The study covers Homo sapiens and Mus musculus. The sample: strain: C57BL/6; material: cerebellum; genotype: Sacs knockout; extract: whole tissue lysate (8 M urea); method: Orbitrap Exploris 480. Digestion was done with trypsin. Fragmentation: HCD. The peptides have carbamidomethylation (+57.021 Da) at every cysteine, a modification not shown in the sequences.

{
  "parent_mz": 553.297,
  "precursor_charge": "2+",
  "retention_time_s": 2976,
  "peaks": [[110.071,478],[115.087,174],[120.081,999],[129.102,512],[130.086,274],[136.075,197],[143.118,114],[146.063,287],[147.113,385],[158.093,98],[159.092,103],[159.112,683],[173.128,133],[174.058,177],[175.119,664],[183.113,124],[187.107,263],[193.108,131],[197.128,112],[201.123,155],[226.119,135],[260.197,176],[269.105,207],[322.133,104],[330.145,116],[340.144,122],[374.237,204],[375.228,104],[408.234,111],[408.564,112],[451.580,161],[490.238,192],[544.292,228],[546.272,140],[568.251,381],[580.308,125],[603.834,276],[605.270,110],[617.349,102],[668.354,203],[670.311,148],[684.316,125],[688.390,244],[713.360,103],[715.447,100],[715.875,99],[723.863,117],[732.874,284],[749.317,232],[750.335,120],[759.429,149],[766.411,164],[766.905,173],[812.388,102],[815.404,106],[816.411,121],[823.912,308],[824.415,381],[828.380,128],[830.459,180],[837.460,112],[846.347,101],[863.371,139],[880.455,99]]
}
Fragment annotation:
- 147.11: y1 +K
- 260.20: y2 +L
- 375.23: y3 +D
- 617.35: y5 +LE
- 688.39: y6 +A
- 759.43: y7 +A
- 830.46: y8 +A
- 129.10: y1-H2O
- 130.09: y1-NH3
- 330.15: b3-NH3
- 713.36: b7-H2O
- 828.38: b8-H2O
- 544.29: parent-H2O 2+
- 120.08: immonium F
Ranking: {"QFAAALEDLK": 0.99}
Modifications: none; Formula: C50H80N12O16; Theoretical neutral mass: 1104.5815 Da; Intensity explained: 28%; Bonds covered: 7 of 9; Species: Mus musculus; Measured neutral mass: 1104.579 Da; Stretches of unproven order: Q1-F2, L6-E7